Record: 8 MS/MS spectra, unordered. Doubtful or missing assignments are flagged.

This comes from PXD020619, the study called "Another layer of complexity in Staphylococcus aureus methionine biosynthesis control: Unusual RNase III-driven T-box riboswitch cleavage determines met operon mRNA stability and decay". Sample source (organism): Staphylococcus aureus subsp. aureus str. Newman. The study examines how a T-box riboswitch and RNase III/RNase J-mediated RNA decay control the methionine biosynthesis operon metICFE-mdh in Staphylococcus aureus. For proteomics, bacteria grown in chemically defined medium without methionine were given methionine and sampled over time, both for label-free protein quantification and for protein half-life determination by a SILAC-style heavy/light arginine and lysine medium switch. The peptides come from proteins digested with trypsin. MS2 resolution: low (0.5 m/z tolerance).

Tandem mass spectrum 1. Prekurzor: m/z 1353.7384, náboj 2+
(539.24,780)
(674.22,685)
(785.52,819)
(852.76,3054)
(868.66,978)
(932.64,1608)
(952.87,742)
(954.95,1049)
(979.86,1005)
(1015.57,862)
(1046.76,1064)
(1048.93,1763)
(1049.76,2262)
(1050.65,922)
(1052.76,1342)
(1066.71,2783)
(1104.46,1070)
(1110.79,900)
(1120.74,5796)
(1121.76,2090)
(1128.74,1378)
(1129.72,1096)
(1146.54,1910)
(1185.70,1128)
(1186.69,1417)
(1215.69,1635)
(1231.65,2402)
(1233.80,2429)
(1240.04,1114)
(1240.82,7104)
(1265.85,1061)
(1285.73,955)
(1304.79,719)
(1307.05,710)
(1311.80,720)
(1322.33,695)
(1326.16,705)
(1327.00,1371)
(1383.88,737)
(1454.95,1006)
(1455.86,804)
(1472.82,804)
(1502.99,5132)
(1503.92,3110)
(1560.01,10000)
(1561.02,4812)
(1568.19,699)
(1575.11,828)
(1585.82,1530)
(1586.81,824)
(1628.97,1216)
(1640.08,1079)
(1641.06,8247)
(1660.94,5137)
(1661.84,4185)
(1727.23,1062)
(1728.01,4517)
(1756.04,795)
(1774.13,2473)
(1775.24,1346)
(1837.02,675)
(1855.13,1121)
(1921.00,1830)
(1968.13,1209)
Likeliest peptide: LIPVLNDTLSPYDNVTVINEDILK[Label:13C(6)15N(2)] [90%]
Mass error: +0.1 ppm
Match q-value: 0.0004
Observed mass: 2705.462 Da
Assigned peaks: y7 852.76, y9 1052.76, y11 1265.85, y14 1641.06, y15 1728.01, y22^2 1240.82, b9 979.86, b10 1066.71, b12 1327.00, b16 1756.04, b17 1855.13, b18 1968.13, b10-NH3 1049.76, b17-H2O 1837.02, b10-NH3 isotope 1050.65

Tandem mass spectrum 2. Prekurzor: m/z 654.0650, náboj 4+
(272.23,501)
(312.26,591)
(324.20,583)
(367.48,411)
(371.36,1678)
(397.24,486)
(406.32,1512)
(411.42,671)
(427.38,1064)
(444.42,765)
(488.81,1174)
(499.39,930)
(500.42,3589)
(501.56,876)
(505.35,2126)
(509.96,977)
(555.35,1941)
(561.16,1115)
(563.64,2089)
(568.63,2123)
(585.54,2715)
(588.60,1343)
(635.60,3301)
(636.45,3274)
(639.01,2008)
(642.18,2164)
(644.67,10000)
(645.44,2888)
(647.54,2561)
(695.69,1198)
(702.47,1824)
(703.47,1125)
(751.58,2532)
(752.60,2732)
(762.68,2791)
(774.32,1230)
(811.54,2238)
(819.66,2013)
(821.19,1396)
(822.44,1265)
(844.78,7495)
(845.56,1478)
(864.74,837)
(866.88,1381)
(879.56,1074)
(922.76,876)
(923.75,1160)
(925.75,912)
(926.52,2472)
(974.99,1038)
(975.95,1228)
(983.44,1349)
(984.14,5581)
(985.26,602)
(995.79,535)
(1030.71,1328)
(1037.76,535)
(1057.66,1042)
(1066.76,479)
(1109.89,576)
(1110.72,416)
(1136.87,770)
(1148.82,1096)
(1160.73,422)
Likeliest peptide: YER[Label:13C(6)15N(4)]FQNQSFK[Label:13C(6)15N(2)]NLDYDFESVR[Label:13C(6)15N(4)] [90%]
Mass error: +0.7 ppm
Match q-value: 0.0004
Observed mass: 2612.231 Da
Assigned peaks: y3 371.36, y4 500.42, y5 647.54, y5^2 324.20, y6 762.68, y7 925.75, y11^2 702.47, y13^2 819.66, b7^2 488.81, b13^2 844.78, b14^2 926.52, b15^2 984.14, b16^2 1057.66, y16-H2O^2 995.79, y4 isotope 501.56

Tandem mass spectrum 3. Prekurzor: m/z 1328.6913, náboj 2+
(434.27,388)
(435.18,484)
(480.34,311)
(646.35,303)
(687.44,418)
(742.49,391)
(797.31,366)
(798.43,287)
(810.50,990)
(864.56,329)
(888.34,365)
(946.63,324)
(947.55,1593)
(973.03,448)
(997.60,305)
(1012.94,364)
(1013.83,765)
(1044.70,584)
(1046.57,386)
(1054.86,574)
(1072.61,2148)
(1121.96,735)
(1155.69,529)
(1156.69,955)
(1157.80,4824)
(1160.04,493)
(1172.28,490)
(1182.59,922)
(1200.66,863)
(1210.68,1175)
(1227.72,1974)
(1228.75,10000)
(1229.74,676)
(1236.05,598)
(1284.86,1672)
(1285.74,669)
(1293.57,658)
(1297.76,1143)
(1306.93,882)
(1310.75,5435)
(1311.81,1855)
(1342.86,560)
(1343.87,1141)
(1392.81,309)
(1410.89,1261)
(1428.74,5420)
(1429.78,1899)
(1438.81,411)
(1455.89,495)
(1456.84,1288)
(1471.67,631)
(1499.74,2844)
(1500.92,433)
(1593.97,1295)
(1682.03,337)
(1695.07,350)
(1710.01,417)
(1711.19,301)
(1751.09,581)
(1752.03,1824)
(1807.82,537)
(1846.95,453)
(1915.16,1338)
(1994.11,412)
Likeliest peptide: WNIVTQYGTHIDAPIHFVENK[Label:13C(6)15N(2)]R[Label:13C(6)15N(4)] [99%]
Mass error: +0.1 ppm
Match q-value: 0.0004
Observed mass: 2655.368 Da
Assigned peaks: y6 810.50, y7 947.55, y9 1157.80, y10 1228.75, y11 1343.87, y12 1456.84, y13 1593.97, y14 1695.07, y15 1752.03, y16 1915.16, y18^2 1072.61, b6 742.49, b10 1200.66, b12 1428.74, b13 1499.74, b15 1710.01, b16 1846.95, b17 1994.11, b17^2 997.60, y5-NH3 646.35, y10-H2O 1210.68, y12-H2O 1438.81, b7-NH3 888.34, b9-NH3 1046.57, b10-H2O 1182.59, b12-H2O 1410.89, a15 1682.03, y10 isotope 1229.74, b12 isotope 1429.78, b13 isotope 1500.92, b15 isotope 1711.19

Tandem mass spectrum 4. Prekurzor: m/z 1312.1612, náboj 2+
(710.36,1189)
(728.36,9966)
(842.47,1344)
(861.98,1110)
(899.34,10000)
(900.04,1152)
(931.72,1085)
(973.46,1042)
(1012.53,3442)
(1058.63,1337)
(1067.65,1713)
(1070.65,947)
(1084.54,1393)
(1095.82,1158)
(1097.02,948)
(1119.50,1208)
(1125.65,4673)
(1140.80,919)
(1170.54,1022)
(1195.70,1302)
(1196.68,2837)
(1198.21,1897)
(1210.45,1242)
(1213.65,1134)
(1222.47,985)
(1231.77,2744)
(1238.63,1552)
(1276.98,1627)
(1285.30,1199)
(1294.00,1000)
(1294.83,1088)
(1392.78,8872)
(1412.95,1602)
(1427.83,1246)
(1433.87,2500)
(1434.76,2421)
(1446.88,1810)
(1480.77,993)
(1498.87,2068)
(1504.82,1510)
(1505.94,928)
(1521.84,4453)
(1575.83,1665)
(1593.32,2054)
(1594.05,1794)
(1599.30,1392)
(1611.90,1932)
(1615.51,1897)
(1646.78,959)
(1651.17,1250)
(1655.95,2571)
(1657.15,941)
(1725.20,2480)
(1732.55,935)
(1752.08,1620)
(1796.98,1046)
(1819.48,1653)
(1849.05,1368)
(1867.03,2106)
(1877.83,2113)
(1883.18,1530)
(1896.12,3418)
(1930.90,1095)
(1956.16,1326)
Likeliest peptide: DVNTLTIDTEEPVALIGNPPYGER[Label:13C(6)15N(4)] [90%]
Mass error: +1.0 ppm
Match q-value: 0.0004
Observed mass: 2622.308 Da
Assigned peaks: y6 728.36, y7 842.47, y8 899.34, y9 1012.53, y10 1125.65, y11 1196.68, y13 1392.78, y14 1521.84, y16 1752.08, y17 1867.03, b9 973.46, b11 1231.77, b13 1427.83, b14 1498.87, b15 1611.90, b18 1896.12, y6-H2O 710.36, y14-NH3 1504.82, y17-H2O 1849.05, b10-H2O 1084.54, b11-H2O 1213.65, b14-H2O 1480.77, y14-NH3 isotope 1505.94

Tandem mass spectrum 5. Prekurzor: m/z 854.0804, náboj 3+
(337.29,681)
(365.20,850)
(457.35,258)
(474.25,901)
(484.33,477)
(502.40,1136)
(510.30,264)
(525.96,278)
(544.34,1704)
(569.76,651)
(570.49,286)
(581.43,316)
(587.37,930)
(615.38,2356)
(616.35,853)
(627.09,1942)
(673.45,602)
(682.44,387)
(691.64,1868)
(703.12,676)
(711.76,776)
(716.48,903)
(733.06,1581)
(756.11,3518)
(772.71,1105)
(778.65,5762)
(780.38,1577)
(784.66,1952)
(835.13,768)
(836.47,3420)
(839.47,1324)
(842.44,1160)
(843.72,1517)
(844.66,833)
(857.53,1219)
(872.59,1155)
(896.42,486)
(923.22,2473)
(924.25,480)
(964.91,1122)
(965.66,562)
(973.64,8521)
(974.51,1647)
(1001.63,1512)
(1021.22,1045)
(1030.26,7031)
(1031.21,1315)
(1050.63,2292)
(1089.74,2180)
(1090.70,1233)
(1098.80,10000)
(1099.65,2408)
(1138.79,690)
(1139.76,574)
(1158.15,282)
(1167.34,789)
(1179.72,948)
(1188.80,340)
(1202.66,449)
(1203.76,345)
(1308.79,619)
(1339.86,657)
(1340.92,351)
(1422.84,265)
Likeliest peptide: GGIHHITGVEHNEEGK[Label:13C(6)15N(2)]PSESASNR[Label:13C(6)15N(4)] [99%]
Mass error: +0.5 ppm
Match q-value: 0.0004
Observed mass: 2559.219 Da
Assigned peaks: y4 457.35, y5 544.34, y6 673.45, y8 857.53, y10 1050.63, y10^2 525.96, y11 1179.72, y12 1308.79, y13 1422.84, y14^2 780.38, y17^2 923.22, y18^2 973.64, y19^2 1030.26, y20^2 1098.80, y20^3 733.06, y21^2 1167.34, y21^3 778.65, b4 365.20, b5 502.40, b6 615.38, b7 716.48, b9 872.59, b10 1001.63, b11 1138.79, b12^2 627.09, b13^2 691.64, b14^2 756.11, b15^2 784.66, b23^2 1188.80, y8-H2O 839.47, y19-H2O^2 1021.22, y20-H2O^2 1089.74, y21-H2O^2 1158.15, b5-H2O 484.33, b13-H2O^2 682.44, b16-H2O^2 843.72, b6 isotope 616.35, b11 isotope 1139.76

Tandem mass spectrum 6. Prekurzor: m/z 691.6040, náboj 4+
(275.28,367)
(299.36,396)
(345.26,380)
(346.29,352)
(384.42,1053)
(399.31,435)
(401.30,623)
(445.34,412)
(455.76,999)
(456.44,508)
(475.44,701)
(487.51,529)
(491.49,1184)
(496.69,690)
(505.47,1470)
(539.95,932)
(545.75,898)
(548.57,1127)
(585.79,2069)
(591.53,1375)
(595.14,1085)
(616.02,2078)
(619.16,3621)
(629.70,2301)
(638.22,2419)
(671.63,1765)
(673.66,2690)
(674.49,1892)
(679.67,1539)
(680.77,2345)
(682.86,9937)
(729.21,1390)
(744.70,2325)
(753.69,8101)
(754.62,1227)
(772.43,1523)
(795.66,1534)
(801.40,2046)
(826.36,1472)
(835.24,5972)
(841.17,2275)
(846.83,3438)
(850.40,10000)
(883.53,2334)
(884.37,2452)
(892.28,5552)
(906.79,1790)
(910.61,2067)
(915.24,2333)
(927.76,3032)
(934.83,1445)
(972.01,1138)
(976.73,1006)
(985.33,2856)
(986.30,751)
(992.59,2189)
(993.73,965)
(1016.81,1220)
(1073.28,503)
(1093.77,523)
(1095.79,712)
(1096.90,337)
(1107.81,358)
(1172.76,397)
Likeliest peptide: unidentified
Observed mass: 2762.387 Da

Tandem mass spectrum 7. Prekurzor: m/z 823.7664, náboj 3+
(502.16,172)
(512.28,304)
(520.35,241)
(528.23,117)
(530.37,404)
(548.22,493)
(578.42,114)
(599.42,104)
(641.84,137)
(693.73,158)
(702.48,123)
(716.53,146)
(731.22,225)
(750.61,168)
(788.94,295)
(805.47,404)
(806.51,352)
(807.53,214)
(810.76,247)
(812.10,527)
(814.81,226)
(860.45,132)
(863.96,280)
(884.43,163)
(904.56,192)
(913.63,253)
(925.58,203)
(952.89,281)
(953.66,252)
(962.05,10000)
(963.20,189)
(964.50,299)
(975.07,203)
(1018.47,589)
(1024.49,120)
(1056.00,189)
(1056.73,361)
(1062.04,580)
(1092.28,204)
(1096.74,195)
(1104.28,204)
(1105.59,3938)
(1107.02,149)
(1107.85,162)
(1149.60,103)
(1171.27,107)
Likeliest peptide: unidentified
Observed mass: 2468.277 Da

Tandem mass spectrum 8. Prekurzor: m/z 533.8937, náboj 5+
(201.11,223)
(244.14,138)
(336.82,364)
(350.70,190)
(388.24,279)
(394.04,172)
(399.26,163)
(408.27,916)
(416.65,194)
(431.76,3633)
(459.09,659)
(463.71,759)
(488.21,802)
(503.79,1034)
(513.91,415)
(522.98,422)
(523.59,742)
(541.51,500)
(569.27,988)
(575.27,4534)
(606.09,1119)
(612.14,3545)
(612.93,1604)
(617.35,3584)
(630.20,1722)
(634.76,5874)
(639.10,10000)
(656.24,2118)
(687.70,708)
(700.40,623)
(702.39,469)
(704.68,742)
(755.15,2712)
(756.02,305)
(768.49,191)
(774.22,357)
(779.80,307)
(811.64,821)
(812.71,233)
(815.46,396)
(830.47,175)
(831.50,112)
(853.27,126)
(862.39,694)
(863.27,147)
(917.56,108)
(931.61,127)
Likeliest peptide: ISKEELDQTLTDLH[Carbamidomethyl]KENLLLQK [30%]; or ISKEELDQTLTDLHKE[Carbamidomethyl]NLLLQK [15%]; or ISKEELDQTLTDLHK[Carbamidomethyl]ENLLLQK [15%]; or ISKEELDQTLTD[Carbamidomethyl]LHKENLLLQK [10%]; or another sequence or form [30%]
Observed mass: 2664.432 Da
Assigned peaks for the leading candidate: y3 388.24, y11^2 704.68, y12^2 755.15, y12^3 503.79, y13^2 811.64, y13^3 541.51, y14^3 575.27, y16^3 656.24, y19^3 779.80, b2 201.11, b6 700.40, b7 815.46, b7^2 408.27, b9^2 522.98, b11^2 630.20, b5-H2O or y14-H2O^3 569.27